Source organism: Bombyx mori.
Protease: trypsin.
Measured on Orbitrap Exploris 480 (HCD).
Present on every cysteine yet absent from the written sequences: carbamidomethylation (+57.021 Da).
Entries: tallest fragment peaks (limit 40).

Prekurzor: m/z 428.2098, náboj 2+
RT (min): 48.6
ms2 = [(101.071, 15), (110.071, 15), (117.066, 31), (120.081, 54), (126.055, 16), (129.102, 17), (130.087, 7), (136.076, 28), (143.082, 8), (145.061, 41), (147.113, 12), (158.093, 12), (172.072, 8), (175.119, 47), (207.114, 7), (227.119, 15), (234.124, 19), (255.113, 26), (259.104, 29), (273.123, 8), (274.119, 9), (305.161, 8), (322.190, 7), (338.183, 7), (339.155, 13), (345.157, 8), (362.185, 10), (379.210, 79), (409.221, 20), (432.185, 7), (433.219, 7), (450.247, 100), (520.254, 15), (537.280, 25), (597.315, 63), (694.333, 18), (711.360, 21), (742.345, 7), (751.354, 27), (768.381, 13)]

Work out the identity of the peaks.
175.119 is y1, 322.190 is y2, 379.210 is y3, 450.247 is y4, 597.315 is y5, 711.360 is y6, 768.381 is y7, 145.061 is b2, 259.104 is b3, 158.093 is y1-NH3, 305.161 is y2-NH3, 362.185 is y3-NH3, 433.219 is y4-NH3, 694.333 is y6-NH3, 751.354 is y7-NH3, 117.066 is a2, 172.072 is internal GN, 120.081 is imm. F

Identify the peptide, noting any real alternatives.
1. SGNFAGFR (prob. 99%)

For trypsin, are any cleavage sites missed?
No site was missed.